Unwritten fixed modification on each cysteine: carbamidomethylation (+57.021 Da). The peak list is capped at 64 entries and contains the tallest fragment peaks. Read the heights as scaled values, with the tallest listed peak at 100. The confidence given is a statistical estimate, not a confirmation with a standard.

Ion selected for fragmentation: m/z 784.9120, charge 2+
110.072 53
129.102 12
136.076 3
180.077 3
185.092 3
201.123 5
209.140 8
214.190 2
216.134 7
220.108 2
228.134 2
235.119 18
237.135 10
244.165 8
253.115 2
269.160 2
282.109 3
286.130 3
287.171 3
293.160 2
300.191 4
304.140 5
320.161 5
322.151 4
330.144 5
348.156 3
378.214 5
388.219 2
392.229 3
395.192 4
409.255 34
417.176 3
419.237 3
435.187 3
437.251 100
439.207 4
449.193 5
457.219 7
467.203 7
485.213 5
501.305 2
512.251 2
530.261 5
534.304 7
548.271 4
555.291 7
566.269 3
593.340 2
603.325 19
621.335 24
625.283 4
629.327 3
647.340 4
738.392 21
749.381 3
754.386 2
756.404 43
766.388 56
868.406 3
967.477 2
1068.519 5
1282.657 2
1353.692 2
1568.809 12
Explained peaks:
- 136.08: Imm-Y
- 216.13: b2
- 253.12: y2
- 269.16: b3-H2O
- 287.17: b3
- 388.22: b4
- 501.31: b5
- 625.28: y6
- 868.41: y8
- 967.48: y9
- 1068.52: y10
- 1282.66: y12
- 1353.69: y13
- 1568.81: parent
Leading candidate: SKATLTVDKPSSTAY
Confidence: 0.90
Lower-ranked matches: nothing close
PTMs: none
Theoretical neutral mass: 1567.8094 Da
Intensity explained: 9%
Observed mass: 1567.809 Da

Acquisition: Biological source: Mus musculus. Sample conditions: material: testis; genotype: wild type; time: adult; extract: immunoprecipitate. Proteolytic enzyme: trypsin. Which instrument? Q Exactive. The peak lists were processed by MaxQuant, which moves fragments of known charge to their 1+ m/z.